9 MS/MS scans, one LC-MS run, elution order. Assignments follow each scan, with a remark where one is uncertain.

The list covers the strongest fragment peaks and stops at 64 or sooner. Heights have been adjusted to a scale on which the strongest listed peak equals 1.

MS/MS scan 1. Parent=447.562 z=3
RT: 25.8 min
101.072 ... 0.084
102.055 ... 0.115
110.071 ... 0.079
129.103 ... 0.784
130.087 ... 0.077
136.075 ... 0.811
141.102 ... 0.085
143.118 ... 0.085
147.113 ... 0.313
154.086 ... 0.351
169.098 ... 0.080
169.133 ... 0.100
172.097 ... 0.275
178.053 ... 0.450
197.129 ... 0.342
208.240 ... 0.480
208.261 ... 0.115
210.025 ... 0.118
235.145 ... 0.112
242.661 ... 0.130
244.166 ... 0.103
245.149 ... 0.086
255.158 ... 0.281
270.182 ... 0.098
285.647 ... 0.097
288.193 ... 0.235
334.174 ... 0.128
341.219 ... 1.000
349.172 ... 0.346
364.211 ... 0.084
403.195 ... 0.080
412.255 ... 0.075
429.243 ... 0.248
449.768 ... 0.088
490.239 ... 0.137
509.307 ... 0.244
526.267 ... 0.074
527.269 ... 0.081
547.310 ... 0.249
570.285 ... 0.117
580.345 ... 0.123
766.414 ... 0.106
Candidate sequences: unknown
Observed mass: 1339.664 Da

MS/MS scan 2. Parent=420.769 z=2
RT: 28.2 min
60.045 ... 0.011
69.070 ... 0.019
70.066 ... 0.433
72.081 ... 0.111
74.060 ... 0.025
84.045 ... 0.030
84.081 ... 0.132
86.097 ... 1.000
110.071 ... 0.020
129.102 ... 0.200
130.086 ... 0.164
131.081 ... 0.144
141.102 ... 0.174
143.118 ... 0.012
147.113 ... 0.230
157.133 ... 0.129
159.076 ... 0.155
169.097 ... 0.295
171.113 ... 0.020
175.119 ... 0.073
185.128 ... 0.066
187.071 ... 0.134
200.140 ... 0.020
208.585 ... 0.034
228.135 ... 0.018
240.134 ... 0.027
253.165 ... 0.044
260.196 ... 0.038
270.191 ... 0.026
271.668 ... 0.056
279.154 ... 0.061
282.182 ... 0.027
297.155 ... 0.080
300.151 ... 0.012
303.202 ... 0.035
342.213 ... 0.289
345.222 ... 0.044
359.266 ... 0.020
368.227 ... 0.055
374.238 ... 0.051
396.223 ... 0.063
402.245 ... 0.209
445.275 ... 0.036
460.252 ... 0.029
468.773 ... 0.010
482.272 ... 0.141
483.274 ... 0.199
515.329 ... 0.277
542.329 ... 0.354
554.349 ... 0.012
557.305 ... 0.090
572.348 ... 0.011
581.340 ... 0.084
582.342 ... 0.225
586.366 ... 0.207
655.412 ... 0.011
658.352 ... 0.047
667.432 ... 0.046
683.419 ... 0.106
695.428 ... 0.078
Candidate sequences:
  KAGPLGGLK [0.50]
  LRPDVLK [0.05]
The fragments do not clearly separate these candidates.
Observed mass: 839.523 Da
Labelled peaks, taking the likeliest candidate: 70.066 P immonium, 84.081 K-NH3 immonium, 86.097 L/I immonium, 129.102 y1-H2O, 130.086 y1-NH3, 147.113 y1, 169.097 b4-NH3(2+), 200.140 b2, 228.135 internal LGG, 240.134 b3-NH3, 260.196 y2, 374.238 y4, 581.340 b7
Another precursor seems to contribute: AITPDVAR [z=2] - 175.119 y1, 185.128 b2, 345.222 y3, 460.252 y4, 557.305 y5, 658.352 y6

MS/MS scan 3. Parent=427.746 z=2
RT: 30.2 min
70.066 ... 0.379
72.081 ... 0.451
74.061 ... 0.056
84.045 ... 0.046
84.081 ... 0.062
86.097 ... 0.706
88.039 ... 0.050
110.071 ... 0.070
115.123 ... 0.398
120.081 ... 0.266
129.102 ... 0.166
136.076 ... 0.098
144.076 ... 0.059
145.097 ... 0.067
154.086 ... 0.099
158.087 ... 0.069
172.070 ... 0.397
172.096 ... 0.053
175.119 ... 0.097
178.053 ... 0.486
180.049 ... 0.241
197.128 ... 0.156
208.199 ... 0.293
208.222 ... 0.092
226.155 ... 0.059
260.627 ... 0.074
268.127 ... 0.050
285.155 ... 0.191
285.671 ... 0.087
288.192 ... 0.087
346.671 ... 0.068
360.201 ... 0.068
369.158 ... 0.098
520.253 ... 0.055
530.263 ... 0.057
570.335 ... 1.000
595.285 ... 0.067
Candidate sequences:
  NGLPLGQR [0.30]
Observed mass: 853.477 Da
Labelled peaks: 70.066 P immonium, 84.045 Q-NH3 immonium, 86.097 L/I immonium, 144.076 a2, 172.070 b2, 175.119 y1, 268.127 b3-NH3, 285.155 b3, 285.671 y5(2+), 360.201 y3, 570.335 y5

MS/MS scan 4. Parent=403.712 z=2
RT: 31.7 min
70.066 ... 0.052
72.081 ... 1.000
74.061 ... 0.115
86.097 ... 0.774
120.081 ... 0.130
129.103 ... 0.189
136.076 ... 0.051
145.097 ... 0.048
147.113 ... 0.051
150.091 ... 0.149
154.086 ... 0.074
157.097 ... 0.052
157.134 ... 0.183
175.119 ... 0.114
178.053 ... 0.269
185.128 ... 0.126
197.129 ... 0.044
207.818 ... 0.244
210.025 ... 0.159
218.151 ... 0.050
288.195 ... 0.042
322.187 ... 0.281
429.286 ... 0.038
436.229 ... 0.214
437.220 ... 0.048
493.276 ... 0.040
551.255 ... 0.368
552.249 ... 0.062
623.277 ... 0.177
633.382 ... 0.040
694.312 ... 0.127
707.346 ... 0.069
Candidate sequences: no confident match
Observed mass: 805.409 Da

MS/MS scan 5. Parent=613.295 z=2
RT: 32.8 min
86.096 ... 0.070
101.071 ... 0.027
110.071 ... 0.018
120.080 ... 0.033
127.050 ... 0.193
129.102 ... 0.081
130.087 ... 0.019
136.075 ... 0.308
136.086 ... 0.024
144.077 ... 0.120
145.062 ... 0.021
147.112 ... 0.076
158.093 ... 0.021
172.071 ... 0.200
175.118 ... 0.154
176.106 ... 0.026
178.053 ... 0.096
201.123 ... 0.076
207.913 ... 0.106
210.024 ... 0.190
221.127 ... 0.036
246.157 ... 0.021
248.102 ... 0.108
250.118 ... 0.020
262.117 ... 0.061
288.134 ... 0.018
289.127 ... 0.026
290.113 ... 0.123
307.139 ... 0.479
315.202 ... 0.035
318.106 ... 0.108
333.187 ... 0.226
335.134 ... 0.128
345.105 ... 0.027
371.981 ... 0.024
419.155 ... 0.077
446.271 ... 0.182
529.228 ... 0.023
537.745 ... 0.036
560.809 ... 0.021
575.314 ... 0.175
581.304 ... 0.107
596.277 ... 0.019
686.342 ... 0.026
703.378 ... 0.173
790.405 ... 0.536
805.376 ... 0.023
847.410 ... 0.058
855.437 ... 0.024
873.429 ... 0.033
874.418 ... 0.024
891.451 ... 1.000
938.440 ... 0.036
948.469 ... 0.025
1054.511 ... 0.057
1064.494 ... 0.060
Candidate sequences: unidentified
Observed mass: 1224.575 Da

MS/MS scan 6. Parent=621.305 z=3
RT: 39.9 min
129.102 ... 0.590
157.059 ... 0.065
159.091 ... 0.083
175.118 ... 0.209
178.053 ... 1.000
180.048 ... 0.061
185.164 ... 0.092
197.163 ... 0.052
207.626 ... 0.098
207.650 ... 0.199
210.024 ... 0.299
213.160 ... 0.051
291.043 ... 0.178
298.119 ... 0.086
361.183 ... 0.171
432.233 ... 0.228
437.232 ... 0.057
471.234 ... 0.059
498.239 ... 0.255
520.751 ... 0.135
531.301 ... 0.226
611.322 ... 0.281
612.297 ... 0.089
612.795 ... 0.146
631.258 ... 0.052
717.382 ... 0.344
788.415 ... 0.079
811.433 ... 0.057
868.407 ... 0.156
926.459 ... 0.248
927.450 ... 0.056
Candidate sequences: unassigned
Observed mass: 1860.893 Da

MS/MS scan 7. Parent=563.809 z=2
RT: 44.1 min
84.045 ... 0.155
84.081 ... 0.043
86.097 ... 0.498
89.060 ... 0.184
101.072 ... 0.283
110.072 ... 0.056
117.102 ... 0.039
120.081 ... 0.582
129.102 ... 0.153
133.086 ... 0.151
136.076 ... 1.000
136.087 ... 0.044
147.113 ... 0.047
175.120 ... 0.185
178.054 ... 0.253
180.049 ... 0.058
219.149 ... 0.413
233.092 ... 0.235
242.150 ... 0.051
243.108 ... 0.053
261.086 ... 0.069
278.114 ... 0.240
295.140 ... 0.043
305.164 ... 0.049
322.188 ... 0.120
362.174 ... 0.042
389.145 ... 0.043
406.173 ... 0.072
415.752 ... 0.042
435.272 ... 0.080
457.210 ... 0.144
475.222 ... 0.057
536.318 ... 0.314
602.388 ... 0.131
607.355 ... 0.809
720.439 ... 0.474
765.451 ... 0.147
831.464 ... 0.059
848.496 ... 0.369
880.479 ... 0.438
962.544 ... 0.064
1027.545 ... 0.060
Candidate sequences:
  YNQLATIFR as its M+1 isotope [0.90]
Observed mass: 1125.603 Da (M+1 peak)
Order taken from the database: none
Labelled peaks: 84.045 Q-NH3 immonium, 86.097 L/I immonium, 101.072 Q immonium, 120.081 F immonium, 136.076 Y immonium, 175.120 y1, 242.150 internal QL, 243.108 internal NQ, 261.086 b2-NH3, 278.114 b2, 305.164 y2-NH3, 322.188 y2, 389.145 b3-NH3, 406.173 b3, 415.752 y7-H2O(2+), 435.272 y3, 536.318 y4, 607.355 y5, 720.439 y6, 831.464 y7-NH3, 848.496 y7, 962.544 y8

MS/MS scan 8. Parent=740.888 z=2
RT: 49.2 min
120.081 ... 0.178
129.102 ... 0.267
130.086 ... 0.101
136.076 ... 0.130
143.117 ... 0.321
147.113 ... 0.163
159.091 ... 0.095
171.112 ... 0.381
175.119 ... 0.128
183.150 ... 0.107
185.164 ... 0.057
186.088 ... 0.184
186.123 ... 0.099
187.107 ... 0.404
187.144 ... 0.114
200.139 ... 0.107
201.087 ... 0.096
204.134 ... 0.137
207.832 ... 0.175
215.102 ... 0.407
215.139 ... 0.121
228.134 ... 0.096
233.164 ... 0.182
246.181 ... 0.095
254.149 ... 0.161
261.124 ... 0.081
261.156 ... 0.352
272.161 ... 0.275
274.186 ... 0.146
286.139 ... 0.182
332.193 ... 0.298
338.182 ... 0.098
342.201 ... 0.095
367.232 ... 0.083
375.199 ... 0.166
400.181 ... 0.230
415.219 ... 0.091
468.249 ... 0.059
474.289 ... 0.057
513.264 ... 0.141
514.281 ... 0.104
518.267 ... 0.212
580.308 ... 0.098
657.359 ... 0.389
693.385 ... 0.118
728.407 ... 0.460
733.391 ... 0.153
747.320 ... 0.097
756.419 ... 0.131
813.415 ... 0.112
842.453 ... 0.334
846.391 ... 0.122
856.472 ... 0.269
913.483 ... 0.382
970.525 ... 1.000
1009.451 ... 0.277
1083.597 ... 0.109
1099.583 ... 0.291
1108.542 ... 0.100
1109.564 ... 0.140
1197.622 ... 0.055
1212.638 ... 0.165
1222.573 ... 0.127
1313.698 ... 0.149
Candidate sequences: unassigned
Observed mass: 1479.761 Da

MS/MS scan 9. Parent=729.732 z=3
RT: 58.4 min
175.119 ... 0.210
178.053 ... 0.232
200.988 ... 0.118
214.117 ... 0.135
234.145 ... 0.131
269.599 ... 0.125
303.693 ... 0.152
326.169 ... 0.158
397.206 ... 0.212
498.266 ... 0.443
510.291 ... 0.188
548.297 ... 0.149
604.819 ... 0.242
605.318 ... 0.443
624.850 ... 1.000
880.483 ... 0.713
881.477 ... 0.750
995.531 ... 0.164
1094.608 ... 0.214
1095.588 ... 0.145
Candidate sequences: unassigned
Observed mass: 2186.174 Da

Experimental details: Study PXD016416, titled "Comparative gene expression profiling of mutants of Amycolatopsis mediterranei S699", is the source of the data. Source organism: Amycolatopsis mediterranei S699. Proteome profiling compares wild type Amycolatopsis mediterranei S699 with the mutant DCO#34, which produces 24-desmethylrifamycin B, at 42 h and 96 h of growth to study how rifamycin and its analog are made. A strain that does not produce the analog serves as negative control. The sample: material: cells. The proteins were cleaved with trypsin. Tandem mass spectra were obtained on Q Exactive.